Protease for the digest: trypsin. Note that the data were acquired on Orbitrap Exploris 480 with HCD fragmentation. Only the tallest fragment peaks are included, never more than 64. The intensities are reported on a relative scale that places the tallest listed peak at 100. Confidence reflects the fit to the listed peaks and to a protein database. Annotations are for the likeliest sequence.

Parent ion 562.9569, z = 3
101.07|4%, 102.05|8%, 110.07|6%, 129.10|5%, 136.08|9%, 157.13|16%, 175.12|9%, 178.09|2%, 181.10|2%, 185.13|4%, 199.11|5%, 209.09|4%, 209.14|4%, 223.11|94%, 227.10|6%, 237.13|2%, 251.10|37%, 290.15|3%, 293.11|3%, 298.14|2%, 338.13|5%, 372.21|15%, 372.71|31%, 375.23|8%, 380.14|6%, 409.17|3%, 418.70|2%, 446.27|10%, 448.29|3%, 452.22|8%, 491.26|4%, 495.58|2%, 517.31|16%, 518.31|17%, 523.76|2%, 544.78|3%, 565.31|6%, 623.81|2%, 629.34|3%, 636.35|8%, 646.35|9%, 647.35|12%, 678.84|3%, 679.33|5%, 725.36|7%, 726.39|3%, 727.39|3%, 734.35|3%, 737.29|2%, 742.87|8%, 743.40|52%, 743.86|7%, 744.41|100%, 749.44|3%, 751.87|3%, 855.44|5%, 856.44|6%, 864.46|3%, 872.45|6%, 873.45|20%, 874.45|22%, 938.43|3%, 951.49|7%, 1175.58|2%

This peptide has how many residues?
Length: 15 residues.

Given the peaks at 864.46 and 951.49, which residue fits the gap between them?
The residue matching the gap of 87.03 is serine (S), residue mass 87.03.

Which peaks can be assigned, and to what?
m/z 157.13: a_2
m/z 175.12: y_1
m/z 136.08: imm Y
m/z 636.35: y_5
m/z 452.22: y_3
m/z 742.87: y_13-18^2
m/z 951.49: y_8
m/z 110.07: imm H
m/z 565.31: y_4
m/z 679.33: y_12-17^2
m/z 185.13: b_2
m/z 101.07: imm Q
m/z 678.84: y_12-18^2
m/z 749.44: y_6
m/z 751.87: y_13^2
m/z 544.78: y_9^2
m/z 864.46: y_7
m/z 938.43: b_9
m/z 623.81: y_11^2
m/z 1175.58: y_10

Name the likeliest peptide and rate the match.
AIQQASHSDIAIYNR
Certainty: 0.99
Competing matches: none found
Further peaks fit a co-eluting peptide: SYEPEAASLR/2 at m/z 561.78, with b_2 251.10, y_3 375.23, b_3 380.14, y_4 446.27, y_5 517.31, y_6 646.35, y_7 743.40, y_8 872.45